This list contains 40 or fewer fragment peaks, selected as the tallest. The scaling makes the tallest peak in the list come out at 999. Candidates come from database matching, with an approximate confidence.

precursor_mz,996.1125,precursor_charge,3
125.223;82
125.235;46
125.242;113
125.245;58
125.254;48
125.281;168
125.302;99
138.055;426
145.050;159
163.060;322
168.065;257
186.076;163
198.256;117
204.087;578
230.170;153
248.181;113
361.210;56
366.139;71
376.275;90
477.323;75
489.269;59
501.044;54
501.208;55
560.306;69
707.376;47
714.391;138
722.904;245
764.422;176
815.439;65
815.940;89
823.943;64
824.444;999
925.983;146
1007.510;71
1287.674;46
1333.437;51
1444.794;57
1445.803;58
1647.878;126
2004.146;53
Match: [TMT6plex]-MQAFN[Glycan:HexNAc2Hex7]FTK[TMT6plex] isolated at M+1 (strong)
Modifications: a TMT 6/10/11-plex tag on the N-terminus, an N-glycan of composition HexNAc2Hex7 on N5 and a TMT 6/10/11-plex tag on K8
Formula: C119[13C]8H203N15[15N]2O61S
Monoisotopic mass: 2984.3235 Da
Matched intensity: 63%
Bonds covered: 6 of 7
From protein: Lysosome-associated membrane glycoprotein 2-like luminal domain-containing protein (cd68, A0A8C5CIY5)
Organism: Gadus morhua
Neutral mass: 2985.316 Da (M+1 peak)
Order not fixed by the main ion series: N5-F6
Matched peaks: 824.444 Y1++; 204.087 HexNAc oxonium; 138.055 HexNAc fragment oxonium; 168.065 HexNAc-2H2O oxonium; 722.904 Y0++; 186.076 HexNAc-H2O oxonium; 230.170 cleaved tag; 925.983 Y2++; 1647.878 Y1; 376.275 y1; 477.323 y2; 366.139 HexHexNAc oxonium; 560.306 b3; 489.269 b2; 1445.803 Y0 M+1; 1444.794 Y0; 361.210 b1; 707.376 b4

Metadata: Species sampled: Gadus morhua. Sample conditions: material: liver. Cleaved with trypsin. Note that the data were acquired on Q Exactive with HCD fragmentation.